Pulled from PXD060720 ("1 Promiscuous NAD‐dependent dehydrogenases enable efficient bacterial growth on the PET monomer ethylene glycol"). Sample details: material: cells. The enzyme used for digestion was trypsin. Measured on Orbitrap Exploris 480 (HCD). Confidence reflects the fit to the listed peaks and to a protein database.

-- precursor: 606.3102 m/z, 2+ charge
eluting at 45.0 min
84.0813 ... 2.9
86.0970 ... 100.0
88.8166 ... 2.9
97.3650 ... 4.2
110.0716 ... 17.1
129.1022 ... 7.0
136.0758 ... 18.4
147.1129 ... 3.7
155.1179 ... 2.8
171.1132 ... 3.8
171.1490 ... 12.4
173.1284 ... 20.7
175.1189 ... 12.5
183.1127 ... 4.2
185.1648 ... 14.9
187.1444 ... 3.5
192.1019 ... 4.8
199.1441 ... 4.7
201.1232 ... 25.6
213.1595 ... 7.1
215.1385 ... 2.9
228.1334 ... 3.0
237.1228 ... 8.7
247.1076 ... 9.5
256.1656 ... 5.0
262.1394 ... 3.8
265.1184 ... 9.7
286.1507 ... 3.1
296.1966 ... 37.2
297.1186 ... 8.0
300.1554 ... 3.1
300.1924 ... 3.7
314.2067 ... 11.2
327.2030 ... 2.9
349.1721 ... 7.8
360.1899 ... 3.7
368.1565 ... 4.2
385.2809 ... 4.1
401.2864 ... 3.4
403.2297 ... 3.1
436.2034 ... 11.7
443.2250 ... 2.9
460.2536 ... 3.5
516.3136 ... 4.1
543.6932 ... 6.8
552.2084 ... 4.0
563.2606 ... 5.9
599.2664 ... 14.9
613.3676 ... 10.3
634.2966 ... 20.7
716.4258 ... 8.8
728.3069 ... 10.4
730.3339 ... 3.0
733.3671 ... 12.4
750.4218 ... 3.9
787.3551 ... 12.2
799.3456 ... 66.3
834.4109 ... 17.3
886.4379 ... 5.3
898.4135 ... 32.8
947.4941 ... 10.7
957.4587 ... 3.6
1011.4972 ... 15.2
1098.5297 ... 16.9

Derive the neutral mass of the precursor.
That works out to 1210.606 Da: (m/z − 1.00728) × 2.

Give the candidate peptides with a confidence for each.
LSLVAEYSSDK [confident]

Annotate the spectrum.
- y1, 147.1129
- y2, 262.1394
- y3, 349.1721
- y4, 436.2034
- y5, 599.2664
- y6, 728.3069
- y7, 799.3456
- y8, 898.4135
- y9, 1011.4972
- y10, 1098.5297
- b2, 201.1232
- b3, 314.2067
- y1-H2O, 129.1022
- b2-H2O, 183.1127
- b3-H2O, 296.1966
- a2, 173.1284
- internal VA, 171.1132
- internal LV-CO, 185.1648
- internal LV, 213.1595
- internal VAE, 300.1554
- internal SLV, 300.1924
- imm K-NH3, 84.0813
- imm L/I, 86.0970
- imm Y, 136.0758

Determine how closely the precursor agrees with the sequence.
A theoretical m/z of 606.3113 puts the error at -1.9 ppm.